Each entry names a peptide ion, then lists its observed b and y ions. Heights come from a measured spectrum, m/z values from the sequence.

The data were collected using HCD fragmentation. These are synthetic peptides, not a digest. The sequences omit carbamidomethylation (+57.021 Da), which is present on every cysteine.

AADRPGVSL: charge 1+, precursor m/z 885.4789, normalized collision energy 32
143.081 31 b2
219.134 16 y2
258.108 62 b3
318.202 16 y3
414.210 937 b4
472.277 640 y5
628.378 999 y6
667.352 94 b7
743.405 62 y7
754.384 140 b8

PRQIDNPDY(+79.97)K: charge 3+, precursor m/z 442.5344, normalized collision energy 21
248.156 30 b4++
254.161 30 b2
301.615 829 y4++
305.669 370 b5++
358.636 100 y5++
362.690 450 b6++
382.220 50 b3
390.142 150 y2
411.217 10 b7++
416.150 10 y6++
468.730 50 b8++
495.304 50 b4
505.169 170 y3
602.222 999 y4
610.331 280 b5
614.772 30 y9++
716.265 130 y5
724.374 320 b6
831.292 40 y6

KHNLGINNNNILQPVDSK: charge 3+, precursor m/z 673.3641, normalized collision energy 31
147.113 100 y1
234.145 300 y2
266.161 40 b2
349.172 260 y3
446.243 40 b8++
503.265 180 b9++
545.293 999 y5
560.286 380 b10++
616.828 160 b11++
663.394 160 b6
673.352 919 y6
786.436 599 y7
891.480 40 b8
899.520 140 y8
1005.522 40 b9
1013.563 40 y9
1119.565 60 b10

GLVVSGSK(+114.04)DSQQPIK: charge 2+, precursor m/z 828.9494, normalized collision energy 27
147.113 100 y1
171.113 160 b2
260.197 20 y2
270.181 859 b3
357.250 450 y3
369.250 150 b4
456.282 90 b5
485.308 80 y4
513.303 20 b6
529.285 10 y8++
572.801 40 y9++
600.335 30 b7
601.312 110 y10++
613.367 40 y5
644.828 430 y11++
694.362 559 y12++
700.399 180 y6
743.897 210 y13++
800.439 60 y14++
815.426 220 y7
842.473 40 b8
957.500 50 b9
1057.564 180 y8
1144.596 200 y9
1172.591 60 b11
1201.617 629 y10
1288.649 999 y11
1300.649 170 b12
1387.718 370 y12
1486.786 20 y13
1510.786 20 b14

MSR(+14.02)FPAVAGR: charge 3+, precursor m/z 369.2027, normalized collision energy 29
175.119 250 y1
201.627 20 y4++
232.140 160 y2
268.636 60 b4++
285.672 60 y6++
303.178 999 y3
317.163 150 b5++
389.197 180 b3
402.246 759 y4
444.264 50 y8++
473.283 310 y5
487.780 639 y9++
536.265 360 b4
570.336 150 y6
704.355 460 b6
717.404 50 y7

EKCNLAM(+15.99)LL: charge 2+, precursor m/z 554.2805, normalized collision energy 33
132.102 490 y1
245.186 999 y2
258.145 60 b2
323.155 50 b5++
358.673 210 b6++
392.221 200 y3
418.175 150 b3
432.191 140 b7++
463.258 60 y4
532.218 90 b4
645.302 160 b5
716.340 350 b6
863.375 639 b7
976.459 110 b8
978.511 30 y8

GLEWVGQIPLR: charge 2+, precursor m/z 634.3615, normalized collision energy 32
171.113 230 b2
175.119 70 y1
300.155 160 b3
385.256 300 y3
484.787 10 y8++
486.235 90 b4
498.340 110 y4
585.303 60 b5
626.398 70 y5
683.420 999 y6
782.488 529 y7
968.568 290 y8
1097.610 80 y9

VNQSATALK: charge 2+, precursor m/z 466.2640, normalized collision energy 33
147.113 450 y1
214.119 420 b2
260.197 340 y2
331.234 350 y3
342.177 80 b3
359.708 20 y7++
416.730 50 y8++
429.209 10 b4
432.282 400 y4
503.319 470 y5
590.351 999 y6
718.409 599 y7
832.452 579 y8

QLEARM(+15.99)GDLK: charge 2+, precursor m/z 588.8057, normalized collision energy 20
147.113 110 y1
242.150 50 b2
260.197 999 y2
371.193 20 b3
468.234 20 y8++
515.753 40 b9++
524.776 50 y9++
579.281 20 y5
598.331 20 b5
806.419 40 y7
917.415 809 b8
935.461 70 y8
1030.499 110 b9

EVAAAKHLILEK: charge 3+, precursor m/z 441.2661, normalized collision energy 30
147.113 490 y1
229.118 110 b2
276.155 170 y2
376.737 140 y6++
389.239 280 y3
440.784 180 y7++
476.303 340 y8++
502.324 230 y4
511.821 480 y9++
547.340 999 y10++
588.343 70 b11++
615.408 190 y5
752.466 390 y6
880.561 60 y7

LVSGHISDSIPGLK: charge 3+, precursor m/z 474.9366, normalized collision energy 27
147.113 40 y1
207.639 20 y4++
213.160 130 b2
260.197 10 y2
317.218 20 y3
414.271 370 y4
494.272 50 b5
533.798 230 y10++
562.309 60 y11++
605.825 999 y12++
614.387 50 y6
655.359 370 y13++
729.414 50 y7
816.446 300 y8
896.447 50 b9
929.530 140 y9

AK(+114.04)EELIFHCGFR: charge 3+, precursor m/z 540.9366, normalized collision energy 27
175.119 50 y1
314.182 110 b2
338.653 120 y5++
379.209 50 y3
412.187 110 y6++
443.225 50 b3
468.729 90 y7++
525.271 90 y8++
539.240 200 y4
572.267 40 b4
589.792 140 y9++
654.314 999 y10++
676.298 230 y5
685.352 100 b5
775.383 80 y11++
798.436 70 b6
823.367 220 y6
936.451 60 y7
945.504 40 b7